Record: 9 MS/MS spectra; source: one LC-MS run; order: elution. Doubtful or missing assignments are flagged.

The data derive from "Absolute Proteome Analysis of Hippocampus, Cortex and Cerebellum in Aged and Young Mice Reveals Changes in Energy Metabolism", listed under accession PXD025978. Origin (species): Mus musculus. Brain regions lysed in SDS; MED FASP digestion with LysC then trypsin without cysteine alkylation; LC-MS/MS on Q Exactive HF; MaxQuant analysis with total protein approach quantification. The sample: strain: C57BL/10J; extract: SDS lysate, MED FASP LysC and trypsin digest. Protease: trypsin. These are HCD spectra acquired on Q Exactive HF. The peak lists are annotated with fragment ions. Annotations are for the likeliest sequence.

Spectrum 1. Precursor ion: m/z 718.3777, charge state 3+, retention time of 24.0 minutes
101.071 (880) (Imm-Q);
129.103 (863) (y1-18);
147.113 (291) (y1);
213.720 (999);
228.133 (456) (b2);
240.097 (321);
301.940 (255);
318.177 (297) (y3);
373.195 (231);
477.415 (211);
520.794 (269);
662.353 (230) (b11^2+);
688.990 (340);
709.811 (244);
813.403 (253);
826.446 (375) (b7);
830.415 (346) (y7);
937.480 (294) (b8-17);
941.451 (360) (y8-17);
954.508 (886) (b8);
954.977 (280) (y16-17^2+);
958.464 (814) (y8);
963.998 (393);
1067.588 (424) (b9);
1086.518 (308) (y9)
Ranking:
- LNSVRQQQLQQQQQQGNK 90%

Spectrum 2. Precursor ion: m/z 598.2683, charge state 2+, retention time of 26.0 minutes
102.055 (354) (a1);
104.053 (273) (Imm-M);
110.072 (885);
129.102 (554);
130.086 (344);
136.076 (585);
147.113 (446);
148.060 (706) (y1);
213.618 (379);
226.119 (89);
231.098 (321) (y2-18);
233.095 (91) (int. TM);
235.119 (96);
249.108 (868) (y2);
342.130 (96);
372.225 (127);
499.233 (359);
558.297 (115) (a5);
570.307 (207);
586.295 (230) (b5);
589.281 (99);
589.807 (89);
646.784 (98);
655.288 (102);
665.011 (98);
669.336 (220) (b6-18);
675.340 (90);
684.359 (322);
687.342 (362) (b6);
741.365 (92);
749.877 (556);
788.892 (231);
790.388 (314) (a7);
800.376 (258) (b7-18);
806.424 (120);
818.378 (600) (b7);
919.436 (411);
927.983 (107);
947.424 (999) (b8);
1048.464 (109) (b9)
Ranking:
- ESRNVTMETE 90%

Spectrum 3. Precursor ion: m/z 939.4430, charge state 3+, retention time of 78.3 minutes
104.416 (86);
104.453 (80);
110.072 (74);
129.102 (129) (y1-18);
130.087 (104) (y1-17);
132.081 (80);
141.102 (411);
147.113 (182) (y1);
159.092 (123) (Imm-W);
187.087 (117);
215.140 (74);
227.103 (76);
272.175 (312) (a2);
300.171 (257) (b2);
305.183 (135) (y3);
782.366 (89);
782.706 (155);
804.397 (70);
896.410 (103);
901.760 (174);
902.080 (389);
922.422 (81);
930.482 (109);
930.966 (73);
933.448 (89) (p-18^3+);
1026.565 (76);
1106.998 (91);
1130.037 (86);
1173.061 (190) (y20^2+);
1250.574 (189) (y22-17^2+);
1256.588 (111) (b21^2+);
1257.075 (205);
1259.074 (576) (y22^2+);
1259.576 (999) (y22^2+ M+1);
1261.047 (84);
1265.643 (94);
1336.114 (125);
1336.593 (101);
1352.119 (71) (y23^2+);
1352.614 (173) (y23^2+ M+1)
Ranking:
- LWGDSGIQECFNRSREYQLNDSAK 60%
- anything else 40%

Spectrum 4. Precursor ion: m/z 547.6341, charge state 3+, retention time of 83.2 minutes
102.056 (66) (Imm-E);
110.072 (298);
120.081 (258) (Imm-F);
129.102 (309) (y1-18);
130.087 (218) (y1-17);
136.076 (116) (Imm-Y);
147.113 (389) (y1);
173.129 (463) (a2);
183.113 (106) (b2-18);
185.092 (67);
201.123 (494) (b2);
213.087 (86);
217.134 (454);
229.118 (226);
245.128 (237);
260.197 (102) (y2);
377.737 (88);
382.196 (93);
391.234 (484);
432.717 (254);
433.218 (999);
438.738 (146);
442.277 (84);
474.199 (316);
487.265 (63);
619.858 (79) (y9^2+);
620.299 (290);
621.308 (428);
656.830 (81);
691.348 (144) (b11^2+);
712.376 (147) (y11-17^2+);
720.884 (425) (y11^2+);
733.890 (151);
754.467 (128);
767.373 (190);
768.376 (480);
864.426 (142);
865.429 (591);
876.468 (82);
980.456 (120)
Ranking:
- SLSDLFRRYENLK 70%
- anything else 30%

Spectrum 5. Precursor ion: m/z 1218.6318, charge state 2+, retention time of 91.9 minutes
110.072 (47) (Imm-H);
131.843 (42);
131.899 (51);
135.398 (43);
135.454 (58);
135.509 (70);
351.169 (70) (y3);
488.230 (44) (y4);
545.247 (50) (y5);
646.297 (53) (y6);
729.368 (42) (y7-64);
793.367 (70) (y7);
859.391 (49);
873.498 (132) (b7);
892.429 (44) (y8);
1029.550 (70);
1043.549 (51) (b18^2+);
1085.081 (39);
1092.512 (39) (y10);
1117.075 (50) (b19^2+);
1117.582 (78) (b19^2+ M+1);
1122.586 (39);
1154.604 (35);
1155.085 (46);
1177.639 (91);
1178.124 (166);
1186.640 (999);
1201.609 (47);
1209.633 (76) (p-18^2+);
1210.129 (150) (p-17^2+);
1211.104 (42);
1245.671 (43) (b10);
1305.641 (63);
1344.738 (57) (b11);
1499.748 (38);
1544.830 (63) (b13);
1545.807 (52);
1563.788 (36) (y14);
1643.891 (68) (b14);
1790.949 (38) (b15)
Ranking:
- IQRFLSQPFQVAEVFTGHM(ox)GK 99%

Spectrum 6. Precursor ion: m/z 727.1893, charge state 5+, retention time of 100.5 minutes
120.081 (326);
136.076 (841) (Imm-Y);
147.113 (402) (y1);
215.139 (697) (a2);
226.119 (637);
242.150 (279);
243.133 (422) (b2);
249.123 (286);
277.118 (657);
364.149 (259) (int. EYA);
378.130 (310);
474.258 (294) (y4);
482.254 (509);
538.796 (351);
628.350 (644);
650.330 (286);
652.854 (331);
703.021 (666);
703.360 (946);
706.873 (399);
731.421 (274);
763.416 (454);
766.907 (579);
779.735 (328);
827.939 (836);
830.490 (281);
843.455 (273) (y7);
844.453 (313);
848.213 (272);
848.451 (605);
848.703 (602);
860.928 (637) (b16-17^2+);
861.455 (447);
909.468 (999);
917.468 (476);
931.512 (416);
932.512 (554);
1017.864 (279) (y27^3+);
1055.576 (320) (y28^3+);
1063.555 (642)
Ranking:
- LEPQIATASEYAHRGLDRLQESLPILQQPTEK 60%
- anything else 40%

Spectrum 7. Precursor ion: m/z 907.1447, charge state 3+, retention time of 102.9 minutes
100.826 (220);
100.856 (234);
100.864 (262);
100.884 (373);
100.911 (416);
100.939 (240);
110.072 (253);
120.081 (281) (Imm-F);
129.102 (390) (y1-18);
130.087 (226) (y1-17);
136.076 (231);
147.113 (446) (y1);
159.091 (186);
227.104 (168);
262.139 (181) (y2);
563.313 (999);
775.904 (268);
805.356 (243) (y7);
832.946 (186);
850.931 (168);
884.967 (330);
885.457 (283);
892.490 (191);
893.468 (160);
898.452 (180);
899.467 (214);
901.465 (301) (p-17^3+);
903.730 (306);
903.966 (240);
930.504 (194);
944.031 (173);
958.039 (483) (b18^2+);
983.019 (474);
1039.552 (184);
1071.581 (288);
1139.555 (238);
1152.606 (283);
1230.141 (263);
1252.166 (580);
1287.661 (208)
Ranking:
- SIRGVLTQFRAALLEAGMPESTEDK 60%
- anything else 40%

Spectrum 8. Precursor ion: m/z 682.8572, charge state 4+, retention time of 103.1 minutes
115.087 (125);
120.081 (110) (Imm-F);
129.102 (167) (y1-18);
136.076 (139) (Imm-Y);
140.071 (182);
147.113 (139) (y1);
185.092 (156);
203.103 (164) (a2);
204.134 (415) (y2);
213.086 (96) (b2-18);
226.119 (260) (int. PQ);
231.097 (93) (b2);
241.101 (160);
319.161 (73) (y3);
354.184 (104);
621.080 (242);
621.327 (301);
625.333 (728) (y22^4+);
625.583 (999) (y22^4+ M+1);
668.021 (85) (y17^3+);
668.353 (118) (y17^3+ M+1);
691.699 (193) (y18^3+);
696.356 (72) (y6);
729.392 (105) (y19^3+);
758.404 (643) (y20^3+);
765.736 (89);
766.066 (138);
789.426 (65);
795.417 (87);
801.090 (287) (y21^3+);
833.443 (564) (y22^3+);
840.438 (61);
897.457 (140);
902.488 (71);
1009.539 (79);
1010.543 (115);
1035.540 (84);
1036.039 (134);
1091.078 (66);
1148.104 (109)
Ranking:
- ETPQSLAFTRGEVFRVVDTLYDGK 90%

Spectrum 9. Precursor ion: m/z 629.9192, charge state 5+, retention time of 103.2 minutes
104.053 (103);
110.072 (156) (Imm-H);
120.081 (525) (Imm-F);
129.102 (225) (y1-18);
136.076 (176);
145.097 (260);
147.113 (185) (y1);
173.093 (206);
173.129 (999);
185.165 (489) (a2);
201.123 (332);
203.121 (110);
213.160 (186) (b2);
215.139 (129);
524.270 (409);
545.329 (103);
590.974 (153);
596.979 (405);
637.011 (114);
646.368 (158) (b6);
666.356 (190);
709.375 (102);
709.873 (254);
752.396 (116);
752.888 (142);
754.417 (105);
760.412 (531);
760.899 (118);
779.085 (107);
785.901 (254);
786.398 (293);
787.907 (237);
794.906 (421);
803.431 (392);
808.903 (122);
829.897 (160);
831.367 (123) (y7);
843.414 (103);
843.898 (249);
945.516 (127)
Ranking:
- VITAFNDGLNHLDSLKGTFASLSELHCDK 60%
- anything else 40%